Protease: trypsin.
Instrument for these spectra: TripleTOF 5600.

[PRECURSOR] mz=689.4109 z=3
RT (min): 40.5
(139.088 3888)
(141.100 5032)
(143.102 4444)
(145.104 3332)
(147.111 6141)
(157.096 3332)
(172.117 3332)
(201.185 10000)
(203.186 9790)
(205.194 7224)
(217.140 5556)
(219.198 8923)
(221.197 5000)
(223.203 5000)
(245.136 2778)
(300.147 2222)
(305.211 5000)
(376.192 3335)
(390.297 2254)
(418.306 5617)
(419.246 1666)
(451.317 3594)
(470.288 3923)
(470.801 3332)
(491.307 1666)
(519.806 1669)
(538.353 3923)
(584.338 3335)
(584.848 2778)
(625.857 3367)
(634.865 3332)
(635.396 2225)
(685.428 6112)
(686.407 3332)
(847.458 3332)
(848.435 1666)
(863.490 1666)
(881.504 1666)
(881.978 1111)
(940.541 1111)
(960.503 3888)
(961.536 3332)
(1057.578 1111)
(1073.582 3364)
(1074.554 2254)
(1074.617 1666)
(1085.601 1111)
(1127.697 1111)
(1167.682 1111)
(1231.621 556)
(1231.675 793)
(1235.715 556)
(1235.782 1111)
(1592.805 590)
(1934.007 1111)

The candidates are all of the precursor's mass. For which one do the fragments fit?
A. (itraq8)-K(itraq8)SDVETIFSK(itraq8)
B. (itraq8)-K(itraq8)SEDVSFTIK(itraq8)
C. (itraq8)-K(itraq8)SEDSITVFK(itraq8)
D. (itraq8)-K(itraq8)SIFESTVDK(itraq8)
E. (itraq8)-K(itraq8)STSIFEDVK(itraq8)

Answer A: (itraq8)-K(itraq8)SDVETIFSK(itraq8). Matches (b and y ions) = 7 for A, 3 for B, 2 for C, 1 for D and 1 for E.

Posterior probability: 99%
Peak annotations: 451.317 = y1; 538.353 = y2; 685.428 = y3; 470.288 = b3²⁺; 1167.682 = b5; 584.338 = b5²⁺; 634.865 = b6²⁺; 625.857 = b6-H2O²⁺; 305.211 = cleaved tag